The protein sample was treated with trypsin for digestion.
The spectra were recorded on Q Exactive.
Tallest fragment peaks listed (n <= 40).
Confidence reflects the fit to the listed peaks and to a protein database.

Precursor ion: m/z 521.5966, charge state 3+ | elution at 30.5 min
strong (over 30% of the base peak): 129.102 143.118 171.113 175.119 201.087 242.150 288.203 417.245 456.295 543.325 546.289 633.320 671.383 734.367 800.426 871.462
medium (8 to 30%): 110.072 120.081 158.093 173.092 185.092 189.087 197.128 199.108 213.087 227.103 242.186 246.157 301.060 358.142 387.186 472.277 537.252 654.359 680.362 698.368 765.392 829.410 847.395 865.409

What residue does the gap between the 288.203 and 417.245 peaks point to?
A difference of 129.042 is observed; it matches glutamate (E), residue mass 129.043.

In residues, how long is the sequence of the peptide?
13 residues.

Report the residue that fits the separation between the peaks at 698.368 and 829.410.
Gap of 131.042 observed, consistent with residue mass 131.040 for methionine (M).

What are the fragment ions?
175.119 = y1, 288.203 = y2, 417.245 = y3, 546.289 = y4, 633.320 = y5, 734.367 = y6, 865.409 = y7, 242.186 = b2, 472.277 = b4, 698.368 = b6, 829.410 = b7, 158.093 = y1-NH3, 847.395 = y7-H2O, 537.252 = y9-H2O²⁺, 680.362 = b6-H2O, 358.142 = internal PEM

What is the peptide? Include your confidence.
#1 LKETPEMTSEELR | 99%
Further peaks fit a co-eluting peptide: GLAEQSPLAR (2+), giving 171.113 = b2, 242.150 = b3, 246.157 = y2, 456.295 = y4, 543.325 = y5, 671.383 = y6, 800.426 = y7, 871.462 = y8